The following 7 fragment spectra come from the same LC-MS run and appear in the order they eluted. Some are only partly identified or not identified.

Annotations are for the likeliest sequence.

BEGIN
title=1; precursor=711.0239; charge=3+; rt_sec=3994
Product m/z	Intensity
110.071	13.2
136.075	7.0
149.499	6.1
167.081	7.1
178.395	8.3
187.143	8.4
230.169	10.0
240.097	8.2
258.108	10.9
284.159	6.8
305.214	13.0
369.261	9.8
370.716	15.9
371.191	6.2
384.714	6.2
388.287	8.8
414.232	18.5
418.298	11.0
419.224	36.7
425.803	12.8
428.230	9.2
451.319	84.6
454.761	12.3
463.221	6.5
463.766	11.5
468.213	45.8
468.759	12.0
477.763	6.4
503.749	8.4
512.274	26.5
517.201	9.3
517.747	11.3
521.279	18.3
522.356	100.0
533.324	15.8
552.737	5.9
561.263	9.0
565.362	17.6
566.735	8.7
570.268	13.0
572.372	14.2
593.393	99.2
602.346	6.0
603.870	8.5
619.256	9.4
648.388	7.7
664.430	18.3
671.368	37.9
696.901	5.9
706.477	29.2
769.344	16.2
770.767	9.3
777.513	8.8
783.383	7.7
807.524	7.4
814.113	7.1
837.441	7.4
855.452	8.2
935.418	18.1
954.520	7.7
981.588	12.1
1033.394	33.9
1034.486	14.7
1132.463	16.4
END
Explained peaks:
m/z 451.319: y1 +K[TMTpro]
m/z 522.356: y2 +A
m/z 593.393: y3 +A
m/z 706.477: y4 +L
m/z 807.524: y5 +T
m/z 981.588: y7 +SS
m/z 418.298: b1 +[TMTpro]-L
m/z 533.324: b2 +D
m/z 602.346: b3-H3PO4
m/z 769.344: b4-H3PO4
m/z 1033.394: b6-H2O
m/z 1132.463: b7-H2O
m/z 284.159: int PSV
m/z 371.191: int PSVS
m/z 305.214: cleaved tag
Proposed peptide: [TMTpro]-LDS[Phospho]S[Phospho]PSVSSTLAAK[TMTpro] - 0.99
Intensity explained: 43%
Backbone bonds with an ion: 8 of 13
Protein: Treacle protein (TCOF1, Q13428)
Measured neutral mass: 2130.050 Da
Residues whose order the peaks leave open: S3-V7

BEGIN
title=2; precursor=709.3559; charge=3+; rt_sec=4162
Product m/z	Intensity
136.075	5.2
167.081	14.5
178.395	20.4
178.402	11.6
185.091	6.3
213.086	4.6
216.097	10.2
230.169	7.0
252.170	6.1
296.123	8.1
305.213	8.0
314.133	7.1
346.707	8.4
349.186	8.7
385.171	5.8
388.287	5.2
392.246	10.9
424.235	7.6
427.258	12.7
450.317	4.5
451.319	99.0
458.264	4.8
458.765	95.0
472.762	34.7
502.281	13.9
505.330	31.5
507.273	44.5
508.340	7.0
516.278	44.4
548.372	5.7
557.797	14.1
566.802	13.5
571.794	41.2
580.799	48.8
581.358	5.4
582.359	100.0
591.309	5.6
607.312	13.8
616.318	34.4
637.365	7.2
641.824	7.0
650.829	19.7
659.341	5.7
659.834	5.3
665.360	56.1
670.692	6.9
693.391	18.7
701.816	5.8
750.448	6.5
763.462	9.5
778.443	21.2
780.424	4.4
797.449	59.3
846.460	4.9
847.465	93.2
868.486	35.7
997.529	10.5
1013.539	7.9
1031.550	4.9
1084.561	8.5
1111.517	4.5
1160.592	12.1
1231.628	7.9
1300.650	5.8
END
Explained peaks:
m/z 451.319: y1 +K[TMTpro]
m/z 582.359: y2 +M
m/z 797.449: y4 +SQ
m/z 868.486: y5 +A
m/z 997.529: y6 +E
m/z 1084.561: y7 +S
m/z 591.309: y8(2+) +P
m/z 392.246: b1 +[TMTpro]-S
m/z 505.330: b2 +L
m/z 665.360: b3 +C[Carbamidomethyl]
m/z 778.443: b4 +L
m/z 693.391: y3-NH3
m/z 780.424: y4-NH3
m/z 847.465: b5-H3PO4
m/z 1031.550: b7-H3PO4
m/z 1111.517: b7-H2O
m/z 1160.592: b8-H3PO4
m/z 1231.628: b9-H3PO4
m/z 637.365: a3
m/z 750.448: a4
m/z 167.081: int PS-H2O
m/z 185.091: int PS
m/z 216.097: int SQ
m/z 296.123: int PSE-H2O
m/z 314.133: int PSE
m/z 385.171: int PSEA
m/z 305.213: cleaved tag
Proposed peptide: [TMTpro]-SLC[Carbamidomethyl]LS[Phospho]PSEASQMK[TMTpro] - 0.99
Intensity explained: 52%
Backbone bonds with an ion: 11 of 12
Protein: Anaphase-promoting complex subunit 1 (ANAPC1, Q9H1A4)
Measured neutral mass: 2125.046 Da
Residues whose order the peaks leave open: S10-Q11

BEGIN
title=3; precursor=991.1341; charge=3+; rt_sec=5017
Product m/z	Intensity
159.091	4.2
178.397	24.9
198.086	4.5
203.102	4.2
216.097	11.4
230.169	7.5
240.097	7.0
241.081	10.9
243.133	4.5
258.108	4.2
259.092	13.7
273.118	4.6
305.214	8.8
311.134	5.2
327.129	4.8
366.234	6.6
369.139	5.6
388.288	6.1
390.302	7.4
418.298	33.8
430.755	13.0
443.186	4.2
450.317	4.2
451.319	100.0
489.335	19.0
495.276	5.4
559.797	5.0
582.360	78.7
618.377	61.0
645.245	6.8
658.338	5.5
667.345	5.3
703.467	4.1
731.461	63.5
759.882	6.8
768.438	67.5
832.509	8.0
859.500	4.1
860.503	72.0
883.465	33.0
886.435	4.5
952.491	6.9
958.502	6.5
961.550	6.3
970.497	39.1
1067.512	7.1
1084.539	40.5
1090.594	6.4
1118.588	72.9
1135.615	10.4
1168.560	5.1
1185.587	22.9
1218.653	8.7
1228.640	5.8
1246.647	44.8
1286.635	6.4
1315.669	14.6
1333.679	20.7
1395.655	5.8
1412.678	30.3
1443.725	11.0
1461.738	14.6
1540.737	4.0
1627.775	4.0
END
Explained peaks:
m/z 451.319: y1 +K[TMTpro]
m/z 582.360: y2 +M
m/z 768.438: y3 +W
m/z 883.465: y4 +D
m/z 970.497: y5 +S
m/z 1084.539: y6 +N
m/z 1185.587: y7 +T
m/z 1286.635: y8 +T
m/z 418.298: b1 +[TMTpro]-I
m/z 489.335: b2 +A
m/z 618.377: b3 +E
m/z 731.461: b4 +L
m/z 860.503: b5 +E
m/z 1118.588: b7 +EE
m/z 1246.647: b8 +Q
m/z 1333.679: b9 +S
m/z 1461.738: b10 +Q
m/z 952.491: y5-H2O
m/z 1067.512: y6-NH3
m/z 1168.560: y7-NH3
m/z 1412.678: y10-H3PO4
m/z 1540.737: y11-H3PO4
m/z 1627.775: y12-H3PO4
m/z 1228.640: b8-H2O
m/z 1315.669: b9-H2O
m/z 1443.725: b10-H2O
m/z 390.302: a1
m/z 703.467: a4
m/z 832.509: a5
m/z 1090.594: a7
m/z 1218.653: a8
m/z 198.086: int QS-H2O
m/z 203.102: int TT
m/z 216.097: int QS
m/z 240.097: int EQ-H2O
m/z 241.081: int EE-H2O
m/z 243.133: int EL
m/z 258.108: int EQ
m/z 259.092: int EE
m/z 273.118: int SQG
m/z 159.091: imm(W)
m/z 305.214: cleaved tag
Proposed peptide: [TMTpro]-IAELEEEQSQGS[Phospho]TTNSDWMK[TMTpro] - 0.95
Intensity explained: 87%
Backbone bonds with an ion: 17 of 19
Protein: Microtubule-associated protein 1B (MAP1B, P46821)
Measured neutral mass: 2970.380 Da
Residues whose order the peaks leave open: G11-S12

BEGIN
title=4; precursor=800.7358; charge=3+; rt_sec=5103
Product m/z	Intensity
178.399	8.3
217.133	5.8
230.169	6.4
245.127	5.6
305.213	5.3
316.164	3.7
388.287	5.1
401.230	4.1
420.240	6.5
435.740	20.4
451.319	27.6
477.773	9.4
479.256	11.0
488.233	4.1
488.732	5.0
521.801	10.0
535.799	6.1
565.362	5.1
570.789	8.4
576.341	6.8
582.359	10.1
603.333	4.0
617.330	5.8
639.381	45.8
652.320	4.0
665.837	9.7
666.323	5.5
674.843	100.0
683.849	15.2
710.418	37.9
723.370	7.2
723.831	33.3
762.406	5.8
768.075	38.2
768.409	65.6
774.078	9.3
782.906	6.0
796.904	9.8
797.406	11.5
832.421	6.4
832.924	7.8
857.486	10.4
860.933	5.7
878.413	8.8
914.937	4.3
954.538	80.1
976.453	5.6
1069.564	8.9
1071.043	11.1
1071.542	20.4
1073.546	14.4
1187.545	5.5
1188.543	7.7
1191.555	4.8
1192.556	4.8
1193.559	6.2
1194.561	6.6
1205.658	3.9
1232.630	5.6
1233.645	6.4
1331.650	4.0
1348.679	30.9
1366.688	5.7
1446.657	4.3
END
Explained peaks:
m/z 451.319: y1 +K[TMTpro]
m/z 582.359: y2 +M
m/z 639.381: y3 +G
m/z 710.418: y4 +A
m/z 857.486: y5 +F
m/z 954.538: y6 +P
m/z 477.773: y6(2+)
m/z 1069.564: y7 +D
m/z 1232.630: y8 +Y
m/z 420.240: b1 +[TMTpro]-D
m/z 576.341: b2 +R
m/z 401.230: b4(2+) +PQ
m/z 666.323: b8(2+)
m/z 1446.657: b9 +D
m/z 723.831: b9(2+)
m/z 435.740: b5-H3PO4(2+)
m/z 479.256: b6-H3PO4(2+)
m/z 535.799: b7-H3PO4(2+)
m/z 1233.645: b8-H3PO4
m/z 617.330: b8-H3PO4(2+)
m/z 1348.679: b9-H3PO4
m/z 674.843: b9-H3PO4(2+)
m/z 723.370: b10-H3PO4(2+)
m/z 796.904: b11-H3PO4(2+)
m/z 832.421: b12-H3PO4(2+)
m/z 860.933: b13-H3PO4(2+)
m/z 768.075: p-H3PO4(3+)
m/z 217.133: int PF-CO
m/z 245.127: int PF
m/z 316.164: int PFA
m/z 305.213: cleaved tag
m/z 768.409: p-H3PO4(3+)+i
m/z 797.406: b11-H3PO4(2+)+i
m/z 832.924: b12-H3PO4(2+)+i
Proposed peptide: [TMTpro]-DRPQS[Phospho]SIYDPFAGMK[TMTpro] - 0.95
Intensity explained: 75%
Backbone bonds with an ion: 11 of 14
Protein: Phosphoinositide 3-kinase adapter protein 1 (PIK3AP1, Q6ZUJ8)
Measured neutral mass: 2399.186 Da
Residues whose order the peaks leave open: P3-Q4, S5-I7

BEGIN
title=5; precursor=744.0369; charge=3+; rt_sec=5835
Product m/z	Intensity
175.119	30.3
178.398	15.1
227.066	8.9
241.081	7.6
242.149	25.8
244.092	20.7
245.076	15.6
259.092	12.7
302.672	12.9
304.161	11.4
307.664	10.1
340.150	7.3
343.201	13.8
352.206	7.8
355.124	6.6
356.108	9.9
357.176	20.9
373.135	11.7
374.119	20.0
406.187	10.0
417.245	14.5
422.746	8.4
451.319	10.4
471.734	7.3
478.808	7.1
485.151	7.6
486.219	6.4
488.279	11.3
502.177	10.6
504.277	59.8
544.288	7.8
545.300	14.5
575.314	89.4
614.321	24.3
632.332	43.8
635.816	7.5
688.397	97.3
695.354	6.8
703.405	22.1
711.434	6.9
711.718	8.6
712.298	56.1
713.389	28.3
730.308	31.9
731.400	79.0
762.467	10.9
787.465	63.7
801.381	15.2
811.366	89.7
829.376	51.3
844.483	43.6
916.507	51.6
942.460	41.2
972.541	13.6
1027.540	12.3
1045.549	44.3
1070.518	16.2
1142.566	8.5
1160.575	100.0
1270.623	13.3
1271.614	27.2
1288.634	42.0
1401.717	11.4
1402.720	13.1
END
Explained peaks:
m/z 175.119: y1 +R
m/z 304.161: y2 +E
m/z 417.245: y3 +L
m/z 504.277: y4 +S
m/z 575.314: y5 +A
m/z 688.397: y6 +L
m/z 787.465: y7 +V
m/z 916.507: y8 +E
m/z 1045.549: y9 +E
m/z 1160.575: y10 +D
m/z 1288.634: y11 +Q
m/z 1401.717: y12 +L
m/z 730.308: b5
m/z 829.376: b6 +V
m/z 942.460: b7 +L
m/z 1070.518: b8 +Q
m/z 1027.540: y9-H2O
m/z 1142.566: y10-H2O
m/z 1270.623: y11-H2O
m/z 1271.614: y11-NH3
m/z 635.816: y11-H2O(2+)
m/z 488.279: b3-H3PO4
m/z 545.300: b4-H3PO4
m/z 632.332: b5-H3PO4
m/z 712.298: b5-H2O
m/z 731.400: b6-H3PO4
m/z 811.366: b6-H2O
m/z 844.483: b7-H3PO4
m/z 972.541: b8-H3PO4
m/z 801.381: a6
m/z 227.066: int DE-H2O
m/z 241.081: int EE-H2O
m/z 242.149: int LQ
m/z 244.092: int QD
m/z 245.076: int DE
m/z 259.092: int EE
m/z 355.124: int QDE-H2O
m/z 356.108: int DEE-H2O
m/z 357.176: int LQD
m/z 373.135: int QDE
m/z 374.119: int DEE
m/z 486.219: int LQDE
m/z 502.177: int QDEE
m/z 1402.720: y12+i
Proposed peptide: [TMTpro]-GGS[Phospho]GSVLQDEEVLASLER - 0.99
Intensity explained: 86%
Backbone bonds with an ion: 13 of 17
Protein: Ubiquitin-associated protein 1 (UBAP1, Q9NZ09)
Measured neutral mass: 2229.089 Da
Residues whose order the peaks leave open: G1-S5

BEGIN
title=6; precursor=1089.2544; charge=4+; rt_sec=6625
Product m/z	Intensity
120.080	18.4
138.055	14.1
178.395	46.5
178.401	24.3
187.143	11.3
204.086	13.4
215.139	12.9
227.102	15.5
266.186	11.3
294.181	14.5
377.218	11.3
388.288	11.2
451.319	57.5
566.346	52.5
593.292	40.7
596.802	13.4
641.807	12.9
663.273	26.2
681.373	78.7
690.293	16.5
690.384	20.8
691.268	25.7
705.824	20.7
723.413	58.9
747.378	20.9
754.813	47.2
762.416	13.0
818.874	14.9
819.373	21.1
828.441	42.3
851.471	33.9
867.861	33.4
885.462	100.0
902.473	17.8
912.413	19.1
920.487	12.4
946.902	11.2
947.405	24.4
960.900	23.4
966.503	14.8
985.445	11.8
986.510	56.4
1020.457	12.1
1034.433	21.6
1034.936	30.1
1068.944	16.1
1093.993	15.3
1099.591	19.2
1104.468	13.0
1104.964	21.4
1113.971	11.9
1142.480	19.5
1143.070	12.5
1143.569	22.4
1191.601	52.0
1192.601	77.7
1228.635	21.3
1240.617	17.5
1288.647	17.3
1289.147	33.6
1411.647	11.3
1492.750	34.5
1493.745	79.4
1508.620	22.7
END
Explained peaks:
m/z 451.319: y1 +K[TMTpro]
m/z 566.346: y2 +D
m/z 681.373: y3 +D
m/z 828.441: y4 +F
m/z 885.462: y5 +G
m/z 986.510: y6 +T
m/z 1099.591: y7 +L
m/z 1228.635: y8 +E
m/z 690.384: b3 +[TMTpro]-RND
m/z 690.293: b8(2+)
m/z 1508.620: b9 +E
m/z 754.813: b9(2+)
m/z 867.861: b11(2+) +PE
m/z 960.900: b12(2+) +W
m/z 1034.433: b13(2+) +F
m/z 1104.468: b6-NH3
m/z 705.824: b9-H3PO4(2+)
m/z 818.874: b11-H3PO4(2+)
m/z 985.445: b13-H3PO4(2+)
m/z 1068.944: b14-H2O(2+)
m/z 1104.964: b15-NH3(2+)
m/z 187.143: int TI-CO
m/z 215.139: int TI
m/z 227.102: int EP
m/z 120.080: imm(F)
m/z 819.373: b11-H3PO4(2+)+i
m/z 1034.936: b13(2+)+i
Proposed peptide: [TMTpro]-RNDS[Phospho]YTEEEPEWFSAGPTSQSETIELTGFDDK[TMTpro] - 0.50; alternatively [TMTpro]-RNDSYT[Phospho]EEEPEWFSAGPTSQSETIELTGFDDK[TMTpro] - 0.40
Positional isomers that this scan does not fully resolve.
Protein: Eukaryotic translation initiation factor 4E transporter (EIF4ENIF1, Q9NRA8)
Measured neutral mass: 4352.988 Da

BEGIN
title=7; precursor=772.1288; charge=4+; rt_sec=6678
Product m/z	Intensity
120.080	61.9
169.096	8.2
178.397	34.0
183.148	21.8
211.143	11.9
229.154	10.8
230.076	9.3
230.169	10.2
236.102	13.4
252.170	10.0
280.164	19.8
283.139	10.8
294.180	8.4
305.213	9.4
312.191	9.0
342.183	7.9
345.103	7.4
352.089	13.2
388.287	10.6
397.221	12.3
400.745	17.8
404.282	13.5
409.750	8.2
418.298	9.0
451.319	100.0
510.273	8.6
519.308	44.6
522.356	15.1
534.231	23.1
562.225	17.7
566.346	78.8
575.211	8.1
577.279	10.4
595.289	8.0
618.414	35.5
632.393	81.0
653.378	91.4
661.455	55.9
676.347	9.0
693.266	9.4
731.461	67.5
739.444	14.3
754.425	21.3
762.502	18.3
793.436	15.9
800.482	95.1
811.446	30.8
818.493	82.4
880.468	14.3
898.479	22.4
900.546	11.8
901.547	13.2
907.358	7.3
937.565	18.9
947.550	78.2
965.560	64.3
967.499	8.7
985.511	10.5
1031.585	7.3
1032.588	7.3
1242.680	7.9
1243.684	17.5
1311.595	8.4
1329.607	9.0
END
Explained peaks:
m/z 451.319: y1 +K[TMTpro]
m/z 566.346: y2 +D
m/z 653.378: y3 +S
m/z 754.425: y4 +T
m/z 811.446: y5 +G
m/z 898.479: y6 +S
m/z 985.511: y7 +S
m/z 1329.607: y10 +DND
m/z 404.282: b1 +[TMTpro]-V
m/z 519.308: b2 +D
m/z 632.393: b3 +L
m/z 731.461: b4 +V
m/z 818.493: b5 +S
m/z 965.560: b6 +F
m/z 793.436: y5-H2O
m/z 397.221: y5-H2O(2+)
m/z 880.468: y6-H2O
m/z 967.499: y7-H2O
m/z 1311.595: y10-H2O
m/z 800.482: b5-H2O
m/z 947.550: b6-H2O
m/z 937.565: a6
m/z 183.148: int PI-CO
m/z 211.143: int PI
m/z 230.076: int DN
m/z 342.183: int PIM
m/z 345.103: int DND
m/z 352.089: int PSS[Phospho]
m/z 562.225: int PSS[Phospho]PI
m/z 693.266: int PSS[Phospho]PIM
m/z 120.080: imm(F)
m/z 305.213: cleaved tag
Proposed peptide: [TMTpro]-VDLVSFPSS[Phospho]PIMVDNDSSGTSDK[TMTpro] - 0.85; alternatively [TMTpro]-VDLVSFPS[Phospho]SPIMVDNDSSGTSDK[TMTpro] - 0.15
Positional isomers that this scan does not fully resolve.
Intensity explained: 71%
Backbone bonds with an ion: 14 of 22
Protein: Trimethylguanosine synthase (TGS1, Q96RS0)
Measured neutral mass: 3084.486 Da
Residues whose order the peaks leave open: P7-V13, D14-D16

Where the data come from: Sample species: Homo sapiens. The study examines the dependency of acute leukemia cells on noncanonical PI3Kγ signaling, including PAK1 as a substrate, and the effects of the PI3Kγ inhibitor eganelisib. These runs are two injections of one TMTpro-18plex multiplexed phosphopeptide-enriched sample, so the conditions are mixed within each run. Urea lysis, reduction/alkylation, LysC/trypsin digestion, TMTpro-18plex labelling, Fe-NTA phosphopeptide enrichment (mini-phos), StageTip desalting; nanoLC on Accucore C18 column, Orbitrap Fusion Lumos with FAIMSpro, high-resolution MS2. Sample details: extract: phosphopeptide enrichment (Fe-NTA). Protein digestion was performed with trypsin. How were the spectra acquired? On Orbitrap Fusion Lumos, using HCD.